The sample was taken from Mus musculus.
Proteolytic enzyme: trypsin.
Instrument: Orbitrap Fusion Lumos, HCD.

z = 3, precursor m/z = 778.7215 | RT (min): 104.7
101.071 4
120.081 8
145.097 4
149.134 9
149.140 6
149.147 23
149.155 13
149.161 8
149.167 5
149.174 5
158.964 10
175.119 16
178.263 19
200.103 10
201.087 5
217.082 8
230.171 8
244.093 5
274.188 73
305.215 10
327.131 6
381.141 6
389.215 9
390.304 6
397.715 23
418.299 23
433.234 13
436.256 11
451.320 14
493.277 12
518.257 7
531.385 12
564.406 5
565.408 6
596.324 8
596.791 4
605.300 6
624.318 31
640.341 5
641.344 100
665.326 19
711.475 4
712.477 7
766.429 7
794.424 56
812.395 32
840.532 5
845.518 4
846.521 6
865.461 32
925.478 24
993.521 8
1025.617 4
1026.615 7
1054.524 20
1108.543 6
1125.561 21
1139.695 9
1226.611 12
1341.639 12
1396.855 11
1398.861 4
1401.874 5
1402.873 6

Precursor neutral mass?
2333.143 Da, the result of (m/z minus 1.00728) times 3.

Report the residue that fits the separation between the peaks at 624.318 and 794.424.
Between the peaks lies a gap of 170.106, matching lysine (K) with acetylation, for which the residue mass is 170.106.

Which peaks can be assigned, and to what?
[(274.188, "y2"), (794.424, "b4"), (865.461, "b5"), (812.395, "y6"), (624.318, "b3"), (925.478, "y7"), (397.715, "b4^2"), (1125.561, "y9"), (1054.524, "y8"), (665.326, "y5"), (175.119, "y1"), (433.234, "b5^2"), (1226.611, "y10"), (493.277, "b2"), (1341.639, "y11"), (436.256, "b1"), (305.215, "cleaved tag"), (200.103, "internal AQ"), (389.215, "y3"), (596.324, "a3"), (120.081, "immonium F"), (993.521, "b6"), (217.082, "internal DT"), (766.429, "a4"), (518.257, "y4"), (605.300, "b8^2"), (1108.543, "b7"), (201.087, "internal AE"), (244.093, "internal QD"), (101.071, "immonium Q"), (596.791, "b8-17^2")]

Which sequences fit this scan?
(tmtpro)-MGMK(ac)AQDTAELFFEDVR
Estimated confidence: 0.90
Competing matches: none close

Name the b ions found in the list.
b1, b2, b3, b4, b5, b6, b7 and b8.

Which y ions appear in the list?
y1, y2, y3, y4, y5, y6, y7, y8, y9, y10 and y11.

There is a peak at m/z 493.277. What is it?
The peak at m/z 493.277 is b2: the first 2 residues (MG), charge 1+.